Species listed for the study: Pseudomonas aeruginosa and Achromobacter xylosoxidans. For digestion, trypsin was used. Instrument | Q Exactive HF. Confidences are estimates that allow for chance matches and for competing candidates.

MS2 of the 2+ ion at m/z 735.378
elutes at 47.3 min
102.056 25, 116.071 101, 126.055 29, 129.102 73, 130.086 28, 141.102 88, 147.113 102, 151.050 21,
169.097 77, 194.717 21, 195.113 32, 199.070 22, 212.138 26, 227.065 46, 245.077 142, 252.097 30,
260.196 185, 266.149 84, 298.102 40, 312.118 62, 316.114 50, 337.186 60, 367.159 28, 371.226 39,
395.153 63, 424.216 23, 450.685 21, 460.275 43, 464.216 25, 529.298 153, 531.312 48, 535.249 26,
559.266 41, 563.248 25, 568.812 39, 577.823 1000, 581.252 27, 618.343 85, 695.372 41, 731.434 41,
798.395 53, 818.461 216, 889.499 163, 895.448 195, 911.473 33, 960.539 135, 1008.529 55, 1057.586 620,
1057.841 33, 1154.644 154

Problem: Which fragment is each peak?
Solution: 147.113 (y1), 260.196 (y2), 460.275 (y4), 531.312 (y5), 618.343 (y6), 731.434 (y7), 818.461 (y8), 889.499 (y9), 960.539 (y10), 1057.586 (y11), 529.298 (y11 2+), 1154.644 (y12), 577.823 (y12 2+), 245.077 (b2), 316.114 (b3), 581.252 (b6), 129.102 (y1-H2O), 130.086 (y1-NH3), 371.226 (y3-H2O), 568.812 (y12-H2O 2+), 227.065 (b2-H2O), 298.102 (b3-H2O), 395.153 (b4-H2O), 563.248 (b6-H2O), 102.056 (a1), 141.102 (AP-CO internal), 169.097 (AP internal), 195.113 (PP internal), 266.149 (APP internal), 337.186 (APPA internal), 424.216 (PPAAS internal)

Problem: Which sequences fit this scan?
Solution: Q(+0.98)DAPPAASLSAAEIK (almost certain)

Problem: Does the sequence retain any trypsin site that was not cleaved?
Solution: Missed cleavages: none.

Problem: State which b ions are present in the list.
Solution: b2, b3 and b6.

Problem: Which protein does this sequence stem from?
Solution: Exoenzyme T (exoT, Q9I788, Pseudomonas aeruginosa), residues 91 to 105.